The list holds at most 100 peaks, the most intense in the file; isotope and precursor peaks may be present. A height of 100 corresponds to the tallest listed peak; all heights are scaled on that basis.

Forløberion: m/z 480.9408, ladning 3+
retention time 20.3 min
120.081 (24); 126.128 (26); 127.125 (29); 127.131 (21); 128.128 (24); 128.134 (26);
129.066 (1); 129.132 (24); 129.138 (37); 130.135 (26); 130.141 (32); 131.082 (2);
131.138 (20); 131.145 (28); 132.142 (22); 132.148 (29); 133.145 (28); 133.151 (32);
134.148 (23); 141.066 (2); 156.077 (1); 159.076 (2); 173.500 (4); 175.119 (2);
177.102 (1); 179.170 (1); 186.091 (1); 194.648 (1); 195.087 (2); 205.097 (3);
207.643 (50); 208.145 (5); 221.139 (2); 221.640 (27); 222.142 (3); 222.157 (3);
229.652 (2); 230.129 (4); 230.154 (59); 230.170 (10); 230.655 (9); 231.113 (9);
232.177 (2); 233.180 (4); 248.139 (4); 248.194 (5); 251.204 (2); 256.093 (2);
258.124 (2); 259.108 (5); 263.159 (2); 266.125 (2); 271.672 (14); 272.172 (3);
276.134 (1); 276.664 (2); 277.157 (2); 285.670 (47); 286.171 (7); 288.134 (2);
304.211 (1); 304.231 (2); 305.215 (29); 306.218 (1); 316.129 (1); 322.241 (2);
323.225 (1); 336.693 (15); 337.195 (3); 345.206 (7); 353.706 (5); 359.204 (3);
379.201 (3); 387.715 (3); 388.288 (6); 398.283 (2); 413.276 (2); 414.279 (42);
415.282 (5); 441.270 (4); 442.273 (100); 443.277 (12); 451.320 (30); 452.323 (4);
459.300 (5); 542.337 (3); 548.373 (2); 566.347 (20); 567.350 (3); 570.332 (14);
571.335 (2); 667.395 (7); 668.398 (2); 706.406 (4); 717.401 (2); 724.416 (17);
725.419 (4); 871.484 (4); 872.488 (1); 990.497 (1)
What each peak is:
  451.320 y1 +K[TMTpro]
  566.347 y2 +D
  667.395 y3 +T
  724.416 y4 +G
  871.484 y5 +F
  442.273 b1 +[TMTpro]-H
  221.640 b1(2+)
  570.332 b2 +Q
  285.670 b2(2+)
  717.401 b3 +F
  359.204 b3(2+)
  387.715 b4(2+) +G
  990.497 b6 +TD
  706.406 y4-18
  353.706 y4-18(2+)
  276.664 b2-18(2+)
  277.157 b2-17(2+)
  379.201 b4-17(2+)
  414.279 a1
  542.337 a2
  131.082 int(GT-28)
  141.066 int(GT-18)
  159.076 int(GT)
  177.102 int(FG-28)
  205.097 int(FG)
  248.139 int(QF-28)
  276.134 int(QF)
  120.081 imm F
  305.215 tag ion
  126.128 tag reporter
  127.125 tag reporter
  127.131 tag reporter
  128.128 tag reporter
  128.134 tag reporter
  129.132 tag reporter
  129.138 tag reporter
  130.135 tag reporter
  130.141 tag reporter
  131.138 tag reporter
  131.145 tag reporter
  132.142 tag reporter
  132.148 tag reporter
  133.145 tag reporter
  133.151 tag reporter
  134.148 tag reporter
  222.142 b1(2+) 13C
  286.171 b2(2+) 13C
  306.218 tag ion 13C
  415.282 a1 13C
  443.277 b1 13C
  452.323 y1 13C
  567.350 y2 13C
  571.335 b2 13C
  668.398 y3 13C
  725.419 y4 13C
  872.488 y5 13C
Putative peptide: [TMTpro]-HQFGTDK[TMTpro], 0.99
PTMs: a TMTpro tag on the N-terminus and a TMTpro tag on K7 | Explained intensity: 77% | Bonds covered: 6 of 6 | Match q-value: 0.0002 | Residues the ladder does not order: none

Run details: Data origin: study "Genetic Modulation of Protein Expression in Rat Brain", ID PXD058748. Sample origin: Rattus norvegicus. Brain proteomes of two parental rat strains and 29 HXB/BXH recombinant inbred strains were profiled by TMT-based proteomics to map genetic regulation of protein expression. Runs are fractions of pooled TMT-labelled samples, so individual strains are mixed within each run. Sample details: material: whole brain. Digestion protease: trypsin. MS instrument: Orbitrap Fusion | fragmentation: HCD.